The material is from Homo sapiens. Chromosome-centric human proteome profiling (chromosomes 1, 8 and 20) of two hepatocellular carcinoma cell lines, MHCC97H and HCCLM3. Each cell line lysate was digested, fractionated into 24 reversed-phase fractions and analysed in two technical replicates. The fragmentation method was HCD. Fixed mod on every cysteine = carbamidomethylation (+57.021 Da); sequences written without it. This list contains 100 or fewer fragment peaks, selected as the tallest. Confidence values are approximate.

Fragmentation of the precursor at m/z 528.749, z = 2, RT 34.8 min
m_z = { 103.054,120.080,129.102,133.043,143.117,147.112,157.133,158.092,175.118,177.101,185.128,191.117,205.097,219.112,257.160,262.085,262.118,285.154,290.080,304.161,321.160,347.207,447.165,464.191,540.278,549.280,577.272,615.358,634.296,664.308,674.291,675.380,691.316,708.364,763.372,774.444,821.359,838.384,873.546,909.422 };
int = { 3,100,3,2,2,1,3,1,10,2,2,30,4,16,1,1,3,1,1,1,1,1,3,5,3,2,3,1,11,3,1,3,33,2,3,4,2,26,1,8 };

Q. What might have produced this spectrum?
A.
1. FAFGGLCER [0.99]

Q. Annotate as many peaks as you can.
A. 120.080 imm(F), 133.043 imm(C(cam)), 158.092 y1-NH3, 175.118 y1, 177.101 internal-FG-CO, 191.117 a2, 205.097 internal-FG, 219.112 b2, 262.085 internal-CE-CO, 262.118 internal-FGG, 290.080 internal-CE, 304.161 y2, 447.165 y3-NH3, 464.191 y3, 577.272 y4, 634.296 y5, 674.291 y6-NH3, 691.316 y6, 821.359 y7-NH3, 838.384 y7, 909.422 y8

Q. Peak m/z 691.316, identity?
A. The peak at m/z 691.316 belongs to y6, i.e. the last 6 residues (GGLCER), charge 1+.

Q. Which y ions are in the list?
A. y1, y2, y3, y4, y5, y6, y7 and y8.

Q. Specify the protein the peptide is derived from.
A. DNA-dependent protein kinase catalytic subunit (PRKDC, P78527), residues 1519 to 1527.